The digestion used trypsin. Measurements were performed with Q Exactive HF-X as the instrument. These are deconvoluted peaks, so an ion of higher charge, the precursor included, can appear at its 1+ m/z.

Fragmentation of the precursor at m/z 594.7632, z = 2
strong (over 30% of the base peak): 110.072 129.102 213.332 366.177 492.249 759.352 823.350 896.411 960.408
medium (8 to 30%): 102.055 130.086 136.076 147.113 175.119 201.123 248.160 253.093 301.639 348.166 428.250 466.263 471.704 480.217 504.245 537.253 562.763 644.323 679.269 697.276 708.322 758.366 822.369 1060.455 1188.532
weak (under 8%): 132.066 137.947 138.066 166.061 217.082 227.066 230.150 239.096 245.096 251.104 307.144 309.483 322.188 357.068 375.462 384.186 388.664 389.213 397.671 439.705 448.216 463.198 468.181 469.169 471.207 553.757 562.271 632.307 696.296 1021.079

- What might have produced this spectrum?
  DLHN[Deamidated]SEPM[Oxidation]TK (0.85); or DLHN[Deamidated]SEP[Oxidation]MTK (0.15)

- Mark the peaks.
  147.113 (y1); 248.160 (y2); 492.249 (y4); 708.322 (y6); 823.350 (y7); 960.408 (y8); 537.253 (y9^2); 366.177 (b3); 697.276 (b6); 397.671 (b7^2); 129.102 (y1-H2O); 130.086 (y1-NH3); 230.150 (y2-H2O); 428.250 (y4-CH4SO); 644.323 (y6-CH4SO); 759.352 (y7-CH4SO); 896.411 (y8-CH4SO); 471.704 (y8-H2O^2); 348.166 (b3-H2O); 463.198 (b4-H2O); 679.269 (b6-H2O); 388.664 (b7-H2O^2); 201.123 (a2); 562.763 (prec-CH4SO^2); 217.082 (int SE); 245.096 (int PM[Oxidation]); 253.093 (int HN[Deamidated]); 469.169 (int HN[Deamidated]SE); 102.055 (imm E); 110.072 (imm H)